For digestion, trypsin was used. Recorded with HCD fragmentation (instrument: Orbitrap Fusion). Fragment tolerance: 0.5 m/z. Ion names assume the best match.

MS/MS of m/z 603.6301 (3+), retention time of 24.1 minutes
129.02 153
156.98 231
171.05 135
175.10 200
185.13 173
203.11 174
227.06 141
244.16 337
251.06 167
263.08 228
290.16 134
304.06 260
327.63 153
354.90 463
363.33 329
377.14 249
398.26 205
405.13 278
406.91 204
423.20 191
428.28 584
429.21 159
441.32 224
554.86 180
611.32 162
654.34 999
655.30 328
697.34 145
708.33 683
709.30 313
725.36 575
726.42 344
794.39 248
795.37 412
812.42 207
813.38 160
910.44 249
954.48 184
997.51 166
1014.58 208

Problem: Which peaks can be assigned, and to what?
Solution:
- y3, 304.06
- y6, 611.32
- y7, 708.33
- y7(2+), 354.90
- y8, 795.37
- y8(2+), 398.26
- y9, 910.44
- y10, 997.51
- b4, 428.28
- b5(2+), 263.08
- b6, 654.34
- b6(2+), 327.63
- b7, 725.36
- b7(2+), 363.33
- b8, 812.42
- b8(2+), 406.91
- b10, 1014.58
- y4-H2O, 423.20
- b8-H2O, 794.39
- y4 or b9-H2O(2+), 441.32
- b4 M+1, 429.21
- b6 M+1, 655.30
- y7 M+1, 709.30
- b7 M+1, 726.42

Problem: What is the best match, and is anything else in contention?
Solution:
  TRVAPEASSDSPGLHPTS: firm

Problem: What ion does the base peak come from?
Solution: m/z 654.34, ion b6, the first 6 residues (TRVAPE), charge 1+.